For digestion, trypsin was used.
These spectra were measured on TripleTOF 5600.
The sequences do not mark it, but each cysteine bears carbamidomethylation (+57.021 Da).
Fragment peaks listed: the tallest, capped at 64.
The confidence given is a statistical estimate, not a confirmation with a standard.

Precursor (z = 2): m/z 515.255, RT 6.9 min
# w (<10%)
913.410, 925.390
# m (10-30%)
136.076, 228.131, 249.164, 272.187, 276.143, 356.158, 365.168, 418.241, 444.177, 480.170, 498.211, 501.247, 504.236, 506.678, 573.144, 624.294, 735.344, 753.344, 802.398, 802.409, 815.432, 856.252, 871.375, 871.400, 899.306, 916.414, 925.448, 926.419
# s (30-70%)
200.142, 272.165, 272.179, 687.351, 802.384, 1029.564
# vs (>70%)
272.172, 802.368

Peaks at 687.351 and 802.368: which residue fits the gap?
The gap is 115.017, which matches aspartate (D), residue mass 115.027.

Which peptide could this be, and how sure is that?
NLDSVNDPR, 95%

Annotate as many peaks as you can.
a(2) 200.142, b(2) 228.131, y(2) 272.172, y(4) 501.247, y(6) 687.351, y(7) 802.368

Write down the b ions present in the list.
b2.